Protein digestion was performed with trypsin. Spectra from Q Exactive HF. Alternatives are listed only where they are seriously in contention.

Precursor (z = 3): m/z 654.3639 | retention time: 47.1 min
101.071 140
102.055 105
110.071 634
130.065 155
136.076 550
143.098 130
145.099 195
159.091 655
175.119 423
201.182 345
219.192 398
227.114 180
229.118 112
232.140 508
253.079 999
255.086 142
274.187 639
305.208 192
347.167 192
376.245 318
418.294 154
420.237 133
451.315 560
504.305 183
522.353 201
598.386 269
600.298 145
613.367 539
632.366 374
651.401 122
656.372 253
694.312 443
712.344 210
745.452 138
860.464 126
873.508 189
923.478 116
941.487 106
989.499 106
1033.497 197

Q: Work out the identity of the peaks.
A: 175.119 = y1, 232.140 = y2, 347.167 = y3, 656.372 = y6, 860.464 = y8, 989.499 = y9, 376.245 = b1, 504.305 = b2, 632.366 = b3, 745.452 = b4, 873.508 = b5, 101.071 = Imm-Q, 102.055 = Imm-E

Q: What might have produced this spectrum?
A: [+304.2054]-AQQLQVEGFPLVN[+0.9840]GR
Estimated probability: 99%

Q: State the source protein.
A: Guanine nucleotide exchange factor VAV2 (C7M84_024700, A0A423U096), residues 128 to 142.

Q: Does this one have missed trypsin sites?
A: No, none.

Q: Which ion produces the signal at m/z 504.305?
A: The m/z 504.305 peak is b2, meaning the first 2 residues (AQ), charge 1+.

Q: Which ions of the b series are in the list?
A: b1, b2, b3, b4 and b5.